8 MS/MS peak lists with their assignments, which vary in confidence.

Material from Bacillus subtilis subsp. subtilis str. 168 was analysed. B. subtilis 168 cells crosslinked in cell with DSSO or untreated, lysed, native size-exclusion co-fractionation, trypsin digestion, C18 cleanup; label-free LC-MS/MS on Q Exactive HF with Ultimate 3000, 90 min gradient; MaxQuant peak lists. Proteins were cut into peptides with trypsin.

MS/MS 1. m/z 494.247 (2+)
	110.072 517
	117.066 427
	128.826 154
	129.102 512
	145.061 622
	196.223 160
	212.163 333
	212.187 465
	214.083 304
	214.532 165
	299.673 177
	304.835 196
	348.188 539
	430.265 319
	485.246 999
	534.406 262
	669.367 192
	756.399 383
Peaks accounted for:
  348.188 y3
  485.246 y4
  669.367 y6
  756.399 y7
  145.061 b2
  129.102 y1-18
  214.083 b3-18
  117.066 a2
  110.072 Imm-H
Sequence: GSSSAIHSNK
Confidence: near certain, 99%
Modified residues: none
Chemical formula: C39H66N14O16
Intensity explained: 67%
Bonds covered: 5 of 9
Protein: Gamma-glutamyl phosphate reductase (proA, P39821)
Protein positions: 146-155
Species: Bacillus subtilis
Measured neutral mass: 986.479 Da

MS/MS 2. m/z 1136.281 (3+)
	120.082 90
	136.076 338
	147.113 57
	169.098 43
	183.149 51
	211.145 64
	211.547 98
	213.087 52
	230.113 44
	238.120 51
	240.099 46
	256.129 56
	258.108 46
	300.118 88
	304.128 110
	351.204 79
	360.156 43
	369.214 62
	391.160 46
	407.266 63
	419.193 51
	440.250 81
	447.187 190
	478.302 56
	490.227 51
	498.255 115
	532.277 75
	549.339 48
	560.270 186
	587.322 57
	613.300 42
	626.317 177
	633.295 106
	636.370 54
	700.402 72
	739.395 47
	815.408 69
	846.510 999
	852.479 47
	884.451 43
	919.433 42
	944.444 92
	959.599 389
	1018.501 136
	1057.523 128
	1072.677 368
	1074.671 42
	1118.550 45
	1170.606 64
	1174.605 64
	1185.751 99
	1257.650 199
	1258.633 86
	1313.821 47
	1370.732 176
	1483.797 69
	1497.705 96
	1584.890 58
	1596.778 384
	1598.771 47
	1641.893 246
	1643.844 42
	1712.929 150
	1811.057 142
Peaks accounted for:
  147.113 y1
  407.266 y3
  478.302 y4
  549.339 y5
  636.370 y6
  846.510 y8
  959.599 y9
  1072.677 y10
  1185.751 y11
  1313.821 y12
  1811.057 y17
  1497.705 b14
  1596.778 b15
  304.128 b3-18
  169.098 int. PA
  183.149 int. LP-28
  211.145 int. LP
  230.113 int. SAA
  238.120 int. PAS-18
  240.099 int. EQ-18
  256.129 int. PAS
  258.108 int. EQ
  369.214 int. PASL
  440.250 int. PLSAA
  498.255 int. PASLE
  587.322 int. PLSAAF
  626.317 int. PASLEQ
  120.082 Imm-F
  136.076 Imm-Y
Sequence: ASYTGVSAIEFYHAVPASLEQLLLPLSAAFLK
Confidence: very likely, 90%
Modified residues: none
Chemical formula: C161H248N36O45
Intensity explained: 58%
Bonds covered: 12 of 31
Protein: Uncharacterized protein YpuI (ypuI, P35156)
Protein positions: 129-160
Species: Bacillus subtilis
Measured neutral mass: 3405.821 Da

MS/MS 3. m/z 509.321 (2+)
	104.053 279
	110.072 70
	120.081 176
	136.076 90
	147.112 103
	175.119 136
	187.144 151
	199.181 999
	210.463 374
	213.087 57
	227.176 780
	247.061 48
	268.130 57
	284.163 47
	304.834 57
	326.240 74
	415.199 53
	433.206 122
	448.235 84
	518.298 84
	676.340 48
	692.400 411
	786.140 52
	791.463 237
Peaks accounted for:
  147.112 y1
  692.400 y6
  791.463 y7
  227.176 b2
  326.240 b3
  199.181 a2
  433.206 int. PSTF
  120.081 Imm-F
Sequence: LIVPSTFLK
Confidence: very likely, 90%
Modified residues: none
Chemical formula: C50H84N10O12
Intensity explained: 63%
Bonds covered: 3 of 8
Protein: Probable acyl-CoA dehydrogenase (fadE, O32176)
Protein positions: 413-421
Species: Bacillus subtilis
Measured neutral mass: 1016.627 Da

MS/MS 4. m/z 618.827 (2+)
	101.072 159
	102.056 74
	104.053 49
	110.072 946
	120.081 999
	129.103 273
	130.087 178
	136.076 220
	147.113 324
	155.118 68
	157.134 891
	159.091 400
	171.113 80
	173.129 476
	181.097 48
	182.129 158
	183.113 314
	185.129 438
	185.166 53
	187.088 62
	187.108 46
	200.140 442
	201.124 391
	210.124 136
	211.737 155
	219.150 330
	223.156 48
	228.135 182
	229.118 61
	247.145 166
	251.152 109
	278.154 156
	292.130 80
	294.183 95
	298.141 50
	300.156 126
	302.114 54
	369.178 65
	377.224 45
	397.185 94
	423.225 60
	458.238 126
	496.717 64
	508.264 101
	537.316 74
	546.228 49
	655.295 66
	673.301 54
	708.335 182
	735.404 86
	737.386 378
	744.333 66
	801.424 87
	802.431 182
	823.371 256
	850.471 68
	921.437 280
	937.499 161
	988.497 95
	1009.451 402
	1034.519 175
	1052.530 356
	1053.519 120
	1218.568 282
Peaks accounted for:
  147.113 y1
  294.183 y2
  423.225 y3
  737.386 y6
  850.471 y7
  937.499 y8
  1052.530 y9
  185.129 b2
  300.156 b3
  129.103 y1-18
  130.087 y1-17
  1034.519 y9-18
  369.178 b4-18
  157.134 a2
  102.056 Imm-E
  120.081 Imm-F
Sequence: ALDSISNIEFK
Confidence: near certain, 99%
Modified residues: none
Chemical formula: C55H89N13O19
Intensity explained: 36%
Bonds covered: 7 of 10
Protein: Uncharacterized HTH-type transcriptional regulator YybA (yybA, P37503)
Protein positions: 14-24
Species: Bacillus subtilis
Measured neutral mass: 1235.639 Da

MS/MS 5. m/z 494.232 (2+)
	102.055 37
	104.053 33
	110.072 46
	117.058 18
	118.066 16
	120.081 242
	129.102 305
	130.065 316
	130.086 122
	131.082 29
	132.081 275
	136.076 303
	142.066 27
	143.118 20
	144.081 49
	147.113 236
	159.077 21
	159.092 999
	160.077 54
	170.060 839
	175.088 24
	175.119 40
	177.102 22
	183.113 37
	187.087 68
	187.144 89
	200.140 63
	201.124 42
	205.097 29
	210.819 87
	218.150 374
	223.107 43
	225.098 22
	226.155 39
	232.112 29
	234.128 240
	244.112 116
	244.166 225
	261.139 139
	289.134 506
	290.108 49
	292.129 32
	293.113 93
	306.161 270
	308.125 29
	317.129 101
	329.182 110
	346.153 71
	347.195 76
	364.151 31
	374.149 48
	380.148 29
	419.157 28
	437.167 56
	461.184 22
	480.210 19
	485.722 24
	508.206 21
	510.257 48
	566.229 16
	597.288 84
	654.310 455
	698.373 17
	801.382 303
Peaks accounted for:
  147.113 y1
  218.150 y2
  347.195 y3
  510.257 y4
  597.288 y5
  654.310 y6
  801.382 y7
  129.102 y1-18
  130.086 y1-17
  200.140 y2-18
  201.124 y2-17
  329.182 y3-18
  306.161 a2
  485.722 precursor-17^2
  177.102 int. FG-28
  205.097 int. FG
  292.129 int. FGS
  293.113 int. YE
  308.125 int. GSY
  364.151 int. YEA
  380.148 int. SYE
  437.167 int. GSYE
  102.055 Imm-E
  120.081 Imm-F
  136.076 Imm-Y
  159.092 Imm-W
Sequence: WFGSYEAK
Confidence: near certain, 99%
Modified residues: none
Chemical formula: C48H62N10O13
Intensity explained: 53%
Bonds covered: 7 of 7
Protein: Uncharacterized zinc protease YmxG (ymxG, Q04805)
Protein positions: 203-210
Species: Bacillus subtilis
Measured neutral mass: 986.449 Da

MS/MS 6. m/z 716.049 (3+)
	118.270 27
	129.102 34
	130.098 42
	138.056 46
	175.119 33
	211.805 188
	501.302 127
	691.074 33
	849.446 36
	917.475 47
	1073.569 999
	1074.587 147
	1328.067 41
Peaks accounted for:
  175.119 y1
  1073.569 b9
Sequence: VHMKYIGFPLAGDPKYGPR
Confidence: toss-up, 60%
Measured neutral mass: 2145.125 Da

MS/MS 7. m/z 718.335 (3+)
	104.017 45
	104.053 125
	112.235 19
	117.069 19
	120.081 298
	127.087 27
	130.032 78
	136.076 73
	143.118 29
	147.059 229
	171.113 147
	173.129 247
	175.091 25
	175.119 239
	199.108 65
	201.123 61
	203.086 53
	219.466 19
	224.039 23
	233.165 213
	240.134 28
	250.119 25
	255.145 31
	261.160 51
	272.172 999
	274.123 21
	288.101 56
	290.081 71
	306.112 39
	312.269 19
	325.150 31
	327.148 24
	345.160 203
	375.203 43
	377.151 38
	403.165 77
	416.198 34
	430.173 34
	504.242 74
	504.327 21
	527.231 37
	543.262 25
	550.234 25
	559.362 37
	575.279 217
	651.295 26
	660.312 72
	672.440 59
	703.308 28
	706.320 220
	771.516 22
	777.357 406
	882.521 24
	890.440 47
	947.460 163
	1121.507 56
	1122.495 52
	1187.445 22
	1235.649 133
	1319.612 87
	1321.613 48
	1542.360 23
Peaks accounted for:
  175.119 y1
  375.203 y3
  504.242 y4
  575.279 y5
  706.320 y6
  777.357 y7
  890.440 y8
  947.460 y9
  1121.507 y10
  1319.612 y12
  660.312 y12^2
  306.112 b3
  377.151 b4
  288.101 b3-18
  274.123 int. AMA
  345.160 int. AC[+71.0371]V
  403.165 int. AMAE
  416.198 int. AC[+71.0371]VA
  430.173 int. PTC[+71.0371]G
  543.262 int. PTC[+71.0371]GL
  104.053 Imm-M
Sequence: SSMAC[+71.0371]VALPTC[+71.0371]GLAMAEAER
Confidence: very likely, 90%
Protein: Sulfite reductase [NADPH] hemoprotein beta-component (cysI, O32213)
Protein positions: 432-451
Species: Bacillus subtilis
Measured neutral mass: 2151.983 Da

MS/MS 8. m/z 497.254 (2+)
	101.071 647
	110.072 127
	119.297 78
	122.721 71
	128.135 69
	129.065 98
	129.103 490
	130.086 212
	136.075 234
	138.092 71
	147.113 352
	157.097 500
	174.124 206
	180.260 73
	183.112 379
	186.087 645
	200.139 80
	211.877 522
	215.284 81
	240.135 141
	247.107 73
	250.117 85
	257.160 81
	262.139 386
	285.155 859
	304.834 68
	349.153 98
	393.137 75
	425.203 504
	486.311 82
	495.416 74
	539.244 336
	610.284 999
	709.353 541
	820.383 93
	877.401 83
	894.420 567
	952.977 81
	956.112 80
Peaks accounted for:
  147.113 y1
  262.139 y2
  425.203 y3
  539.244 y4
  610.284 y5
  709.353 y6
  894.420 y8
  157.097 b2
  285.155 b3
  130.086 y1-17
  820.383 y7-17
  877.401 y8-17
  129.103 a2
  257.160 a3
  186.087 int. GQ
  349.153 int. ANY
  393.137 int. NYD
  101.071 Imm-Q
  136.075 Imm-Y
Sequence: VGQVANYDK
Confidence: near certain, 99%
Modified residues: none
Chemical formula: C43H68N12O15
Intensity explained: 75%
Bonds covered: 8 of 8
Protein: DNA-directed RNA polymerase subunit alpha (rpoA, P20429)
Protein positions: 185-193
Species: Bacillus subtilis
Measured neutral mass: 992.493 Da